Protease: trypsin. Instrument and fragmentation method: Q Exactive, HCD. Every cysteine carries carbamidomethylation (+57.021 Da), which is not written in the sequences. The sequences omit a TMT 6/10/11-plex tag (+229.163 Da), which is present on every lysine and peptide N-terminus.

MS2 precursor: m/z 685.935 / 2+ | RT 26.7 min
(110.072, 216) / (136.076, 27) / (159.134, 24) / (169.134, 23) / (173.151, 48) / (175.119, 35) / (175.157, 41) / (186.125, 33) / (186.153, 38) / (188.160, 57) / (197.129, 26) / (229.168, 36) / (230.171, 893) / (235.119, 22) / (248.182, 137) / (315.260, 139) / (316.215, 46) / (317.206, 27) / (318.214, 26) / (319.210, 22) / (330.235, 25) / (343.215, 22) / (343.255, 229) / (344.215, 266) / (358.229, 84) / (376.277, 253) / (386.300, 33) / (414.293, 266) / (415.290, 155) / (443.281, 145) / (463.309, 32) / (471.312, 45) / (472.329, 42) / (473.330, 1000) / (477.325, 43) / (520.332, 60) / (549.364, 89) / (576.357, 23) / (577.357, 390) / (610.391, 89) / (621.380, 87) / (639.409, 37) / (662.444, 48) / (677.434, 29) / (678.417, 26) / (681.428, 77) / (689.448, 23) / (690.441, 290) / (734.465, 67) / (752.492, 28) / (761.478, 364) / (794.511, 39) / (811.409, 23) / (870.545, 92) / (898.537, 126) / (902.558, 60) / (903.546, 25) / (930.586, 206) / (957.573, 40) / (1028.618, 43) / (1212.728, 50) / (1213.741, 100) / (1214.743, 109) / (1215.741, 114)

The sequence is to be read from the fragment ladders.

With m/z 685.935 and charge 2+, the precursor has a neutral mass of 1369.855 Da.

From the C-terminus, the y series, with water plus one proton (19.018) as its origin:
y1 376.277: +357.259 = K(+229.16)
y2 473.330: +97.053 = P
y3 610.391: +137.061 = H
y4 681.428: +71.037 = A
y5 794.511: +113.083 = L/I
y6 957.573: +163.062 = Y
y7 1028.618: +71.045 = A
Gap between the last y ion and the whole peptide (MH+): 342.24 = L/I with the terminal +229.16

From the N-terminus, the b series, with one proton (1.007) as its origin:
b1 343.255: +342.248 = L/I with the terminal +229.16
b2 414.293: +71.038 = A
b3 577.357: +163.064 = Y
b4 690.441: +113.084 = L/I
b5 761.478: +71.037 = A
b6 898.537: +137.059 = H
Gap between the last b ion and the whole peptide (MH+, less water): 454.32 = possibly K(+229.16) + P (order not shown)

The assignment is LAYIAHPK, and calculation gives its mass as 1369.849 Da. The mass differences alone cannot distinguish L from I.

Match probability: 0.99
Peak assignments: 110.072 is immonium H, 136.076 is immonium Y, 230.171 is whole tag, 235.119 is int(HP), 315.260 is a1, 343.255 is b1, 376.277 is y1, 386.300 is a2, 414.293 is b2, 473.330 is y2, 549.364 is a3, 577.357 is b3, 610.391 is y3, 662.444 is a4, 681.428 is y4, 690.441 is b4, 761.478 is b5, 794.511 is y5, 870.545 is a6, 898.537 is b6, 957.573 is y6, 1028.618 is y7
Another precursor seems to contribute: NVPVITGSK, 2+, precursor 686.93. Ions: 443.281 is b2, 463.309 is y2, 520.332 is y3, 621.380 is y4, 639.409 is b4, 734.465 is y5, 752.492 is b5, 930.586 is y7